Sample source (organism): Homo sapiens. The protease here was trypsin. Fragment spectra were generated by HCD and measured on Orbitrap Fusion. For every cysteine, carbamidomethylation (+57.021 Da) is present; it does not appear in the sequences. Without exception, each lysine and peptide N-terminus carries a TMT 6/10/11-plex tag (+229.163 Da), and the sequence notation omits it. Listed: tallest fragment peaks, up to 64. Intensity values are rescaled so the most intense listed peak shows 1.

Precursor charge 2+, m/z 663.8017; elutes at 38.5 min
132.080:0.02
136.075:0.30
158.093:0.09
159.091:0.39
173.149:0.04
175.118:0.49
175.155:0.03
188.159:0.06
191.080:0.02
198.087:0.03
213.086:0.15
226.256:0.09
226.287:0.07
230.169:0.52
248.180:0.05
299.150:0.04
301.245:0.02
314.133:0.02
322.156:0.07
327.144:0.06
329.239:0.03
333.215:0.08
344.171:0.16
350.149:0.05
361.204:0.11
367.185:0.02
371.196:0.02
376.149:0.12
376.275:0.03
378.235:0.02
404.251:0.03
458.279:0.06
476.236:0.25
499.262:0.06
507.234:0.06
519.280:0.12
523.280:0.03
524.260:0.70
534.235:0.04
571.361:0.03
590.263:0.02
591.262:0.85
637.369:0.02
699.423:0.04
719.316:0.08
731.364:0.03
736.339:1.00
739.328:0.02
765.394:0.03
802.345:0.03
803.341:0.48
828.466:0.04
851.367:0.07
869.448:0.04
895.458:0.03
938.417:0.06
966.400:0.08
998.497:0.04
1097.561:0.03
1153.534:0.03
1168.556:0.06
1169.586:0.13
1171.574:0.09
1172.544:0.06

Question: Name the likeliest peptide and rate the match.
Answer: MDDPDYWR - 0.99

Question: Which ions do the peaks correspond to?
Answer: 136.075 immonium Y; 158.093 y1-NH3; 159.091 immonium W; 175.118 y1; 213.086 int. DP; 230.169 cleaved tag; 322.156 int. YW-CO; 333.215 a1; 344.171 y2-NH3; 350.149 int. YW; 376.149 int. PDY; 476.236 b2; 507.234 y3-NH3; 524.260 y3; 591.262 b3; 719.316 y5-NH3; 736.339 y5; 803.341 b5; 851.367 y6; 966.400 b6

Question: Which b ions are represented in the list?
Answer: b2, b3, b5 and b6.

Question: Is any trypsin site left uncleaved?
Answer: No missed cleavages.